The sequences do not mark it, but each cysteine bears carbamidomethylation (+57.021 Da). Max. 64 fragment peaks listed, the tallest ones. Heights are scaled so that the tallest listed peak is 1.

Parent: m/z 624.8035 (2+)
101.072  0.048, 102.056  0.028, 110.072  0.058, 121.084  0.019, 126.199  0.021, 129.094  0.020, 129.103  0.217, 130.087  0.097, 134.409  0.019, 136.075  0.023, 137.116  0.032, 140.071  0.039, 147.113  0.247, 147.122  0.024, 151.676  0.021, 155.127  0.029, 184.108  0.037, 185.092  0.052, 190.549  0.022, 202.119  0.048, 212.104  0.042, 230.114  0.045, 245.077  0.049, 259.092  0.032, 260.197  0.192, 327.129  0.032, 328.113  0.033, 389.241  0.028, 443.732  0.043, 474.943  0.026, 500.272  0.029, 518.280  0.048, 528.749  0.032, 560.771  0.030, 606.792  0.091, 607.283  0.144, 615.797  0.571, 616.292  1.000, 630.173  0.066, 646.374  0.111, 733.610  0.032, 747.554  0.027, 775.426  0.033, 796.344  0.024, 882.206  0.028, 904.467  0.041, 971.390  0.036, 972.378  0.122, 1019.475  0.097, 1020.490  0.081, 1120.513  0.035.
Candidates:
1) QTDEEKEELK | confident, 99%
Modified residues: none | Elemental formula: C51H85N13O23 | Calculated monoisotopic mass: 1247.5881 Da | Bonds covered: 9 of 9 | From protein: Adipocyte enhancer-binding protein 1 (AEBP1, Q8IUX7) | Organism: Homo sapiens | Measured neutral mass: 1247.592 Da
Matched peaks: {"a1": 101.07, "Imm-E": 102.06, "y1-H2O": 129.10, "y1-NH3": 130.09, "y1": 147.11, "a2": 202.12, "b2-H2O": 212.10, "b2": 230.11, "DE internal": 245.08, "EE internal": 259.09, "y2": 260.20, "b3-H2O": 327.13, "b3-NH3": 328.11, "y3": 389.24, "y7-H2O 2+": 443.73, "y4-H2O": 500.27, "y4": 518.28, "y9 2+": 560.77, "precursor-H2O 2+": 615.80, "precursor-NH3 2+": 616.29, "y5": 646.37, "y6": 775.43, "y7": 904.47, "b8-H2O": 971.39, "b8-NH3": 972.38, "y8": 1019.48}

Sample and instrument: Taxon: Homo sapiens. Experimental condition: material: formalin-fixed paraffin-embedded tumor tissue; clinical group: diffuse large B-cell lymphoma; mixed: patient tumor and super-SILAC cell line standard; extract: tryptic peptides, strong anion exchange fractionation. Proteins were cut into peptides with trypsin. Fragmentation = HCD.